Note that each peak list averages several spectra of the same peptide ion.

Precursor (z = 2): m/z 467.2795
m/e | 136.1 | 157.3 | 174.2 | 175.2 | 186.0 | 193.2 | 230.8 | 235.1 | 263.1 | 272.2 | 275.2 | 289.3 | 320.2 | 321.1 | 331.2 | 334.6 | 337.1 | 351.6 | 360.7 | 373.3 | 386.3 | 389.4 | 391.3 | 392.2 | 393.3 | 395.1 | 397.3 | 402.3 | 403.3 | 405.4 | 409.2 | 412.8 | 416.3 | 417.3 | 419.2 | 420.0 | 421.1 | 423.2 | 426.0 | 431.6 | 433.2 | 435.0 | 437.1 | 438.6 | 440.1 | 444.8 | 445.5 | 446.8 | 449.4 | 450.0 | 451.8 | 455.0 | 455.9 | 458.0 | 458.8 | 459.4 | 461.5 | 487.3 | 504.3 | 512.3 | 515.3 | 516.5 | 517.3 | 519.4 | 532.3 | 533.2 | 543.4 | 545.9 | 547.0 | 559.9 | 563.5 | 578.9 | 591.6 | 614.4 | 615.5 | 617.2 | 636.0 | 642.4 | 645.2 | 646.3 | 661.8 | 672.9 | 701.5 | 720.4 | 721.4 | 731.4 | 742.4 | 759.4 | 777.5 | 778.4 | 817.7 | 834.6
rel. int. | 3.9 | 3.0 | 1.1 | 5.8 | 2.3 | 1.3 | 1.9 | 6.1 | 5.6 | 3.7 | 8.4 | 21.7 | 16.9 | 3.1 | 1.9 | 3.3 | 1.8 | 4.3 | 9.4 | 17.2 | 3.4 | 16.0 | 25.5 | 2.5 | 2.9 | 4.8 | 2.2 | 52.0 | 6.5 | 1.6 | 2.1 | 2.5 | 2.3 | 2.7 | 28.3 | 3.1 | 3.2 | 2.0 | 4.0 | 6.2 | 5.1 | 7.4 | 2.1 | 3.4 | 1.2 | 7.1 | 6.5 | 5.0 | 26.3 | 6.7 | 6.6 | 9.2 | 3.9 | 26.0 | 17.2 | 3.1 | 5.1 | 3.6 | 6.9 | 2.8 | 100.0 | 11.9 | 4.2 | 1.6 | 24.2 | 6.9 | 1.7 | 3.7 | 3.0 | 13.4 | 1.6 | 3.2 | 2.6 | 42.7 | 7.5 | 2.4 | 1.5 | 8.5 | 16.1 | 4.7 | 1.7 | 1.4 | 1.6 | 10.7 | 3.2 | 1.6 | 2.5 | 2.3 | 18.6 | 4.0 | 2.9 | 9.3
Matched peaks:
- immonium Y, 136.1
- y1, 175.2
- y2-NH3, 272.2
- y2, 289.3
- b3, 320.2
- y6++, 389.4
- a4, 391.3
- y3, 402.3
- y3 isotope, 403.3
- b4, 419.2
- y4, 515.3
- b5, 532.3
- b5 isotope, 533.2
- y5, 614.4
- y5 isotope, 615.5
- b7-NH3, 742.4
- y6, 777.5
- y6 isotope, 778.4
- y7, 834.6
Peptide: VGYVILNR
Estimated confidence: 0.99
Not ruled out: nothing close
Mods: none
Matched intensity: 51%
Backbone bonds with an ion: 7 of 7
Taxon: Schizosaccharomyces pombe
Stretches of unproven order: none

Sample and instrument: Taxonomy: Schizosaccharomyces pombe. Spectra were acquired by CID fragmentation. MS2 resolution: low (0.5 m/z tolerance).